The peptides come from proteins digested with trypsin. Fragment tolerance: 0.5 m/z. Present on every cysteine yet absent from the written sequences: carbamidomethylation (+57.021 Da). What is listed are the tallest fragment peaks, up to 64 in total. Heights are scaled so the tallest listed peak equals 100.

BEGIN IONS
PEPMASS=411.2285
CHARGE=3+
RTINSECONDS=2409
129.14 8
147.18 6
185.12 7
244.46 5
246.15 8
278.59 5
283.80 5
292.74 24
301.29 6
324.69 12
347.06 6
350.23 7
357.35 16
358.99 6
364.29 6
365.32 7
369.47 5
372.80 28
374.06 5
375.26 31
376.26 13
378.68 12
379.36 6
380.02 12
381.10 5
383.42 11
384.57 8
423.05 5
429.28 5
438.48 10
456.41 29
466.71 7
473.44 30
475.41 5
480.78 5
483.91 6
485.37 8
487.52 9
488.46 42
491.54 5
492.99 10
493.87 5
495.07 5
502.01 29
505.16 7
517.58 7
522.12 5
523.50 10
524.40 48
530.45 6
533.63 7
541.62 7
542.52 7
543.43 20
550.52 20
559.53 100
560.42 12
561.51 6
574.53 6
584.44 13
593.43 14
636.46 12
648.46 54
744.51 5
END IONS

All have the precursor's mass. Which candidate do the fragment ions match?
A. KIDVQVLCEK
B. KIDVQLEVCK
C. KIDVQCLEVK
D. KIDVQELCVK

C, sequence KIDVQCLEVK.

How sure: firm, 99%
Fragment matches:
- 129.14: y1-H2O
- 147.18: y1
- 292.74: b5²⁺
- 324.69: y5²⁺
- 357.35: b3
- 372.80: b6²⁺
- 375.26: y3
- 380.02: y6-H2O²⁺
- 438.48: y7²⁺
- 456.41: b4
- 488.46: y4
- 543.43: b9²⁺ or y9-H2O²⁺
- 584.44: b5
- 648.46: y5
- 744.51: b6